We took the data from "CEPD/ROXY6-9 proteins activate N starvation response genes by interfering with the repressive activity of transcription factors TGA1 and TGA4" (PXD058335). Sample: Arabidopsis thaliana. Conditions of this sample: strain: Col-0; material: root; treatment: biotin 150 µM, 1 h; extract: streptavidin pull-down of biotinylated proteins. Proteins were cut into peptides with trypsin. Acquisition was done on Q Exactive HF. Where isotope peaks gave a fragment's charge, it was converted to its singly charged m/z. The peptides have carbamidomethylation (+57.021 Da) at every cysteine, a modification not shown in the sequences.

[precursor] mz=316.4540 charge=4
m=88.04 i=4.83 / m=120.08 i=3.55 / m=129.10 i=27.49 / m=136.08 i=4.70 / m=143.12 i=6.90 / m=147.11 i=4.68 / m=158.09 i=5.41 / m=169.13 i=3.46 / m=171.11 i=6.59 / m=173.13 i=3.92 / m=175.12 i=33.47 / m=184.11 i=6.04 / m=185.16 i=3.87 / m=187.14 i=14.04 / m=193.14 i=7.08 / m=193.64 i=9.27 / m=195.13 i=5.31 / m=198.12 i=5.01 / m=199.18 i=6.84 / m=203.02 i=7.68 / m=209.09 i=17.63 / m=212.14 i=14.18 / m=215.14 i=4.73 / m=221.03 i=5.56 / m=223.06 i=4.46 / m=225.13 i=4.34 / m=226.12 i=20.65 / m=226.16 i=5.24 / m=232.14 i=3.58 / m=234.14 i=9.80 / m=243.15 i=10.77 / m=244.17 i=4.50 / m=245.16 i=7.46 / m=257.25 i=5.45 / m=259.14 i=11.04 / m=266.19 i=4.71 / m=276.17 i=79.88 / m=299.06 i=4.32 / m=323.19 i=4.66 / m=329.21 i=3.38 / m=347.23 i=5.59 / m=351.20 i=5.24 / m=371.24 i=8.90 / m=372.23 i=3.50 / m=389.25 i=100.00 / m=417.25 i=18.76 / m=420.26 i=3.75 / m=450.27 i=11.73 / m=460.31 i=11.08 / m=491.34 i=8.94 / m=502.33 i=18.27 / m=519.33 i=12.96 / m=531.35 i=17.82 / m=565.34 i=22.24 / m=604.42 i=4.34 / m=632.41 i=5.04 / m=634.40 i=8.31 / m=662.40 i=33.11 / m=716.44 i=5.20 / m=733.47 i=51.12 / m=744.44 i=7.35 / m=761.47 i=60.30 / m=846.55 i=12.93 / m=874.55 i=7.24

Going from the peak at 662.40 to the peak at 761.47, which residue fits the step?
The match is valine (V): gap 99.07, residue mass 99.07.

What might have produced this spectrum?
NKPKPPVIITR
Reliability: fairly confident

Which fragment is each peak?
389.25 (y3), 276.17 (y2), 761.47 (b7), 733.47 (a7), 175.12 (y1), 662.40 (b6), 565.34 (b5), 226.12 (b2-NH3), 502.33 (y4), 187.14 (int(IT-CO)), 519.33 (int(PKPPV)), 846.55 (a8), 259.14 (y2-NH3), 243.15 (b2), 371.24 (y3-H2O), 634.40 (a6), 744.44 (b7-NH3), 874.55 (b8), 158.09 (y1-NH3), 195.13 (y3++), 226.16 (int(KP)), 632.41 (int(PKPPVI)), 215.14 (int(IT)), 323.19 (b6-NH3++), 225.13 (b2-H2O), 420.26 (int(PKPP)), 372.23 (y3-NH3)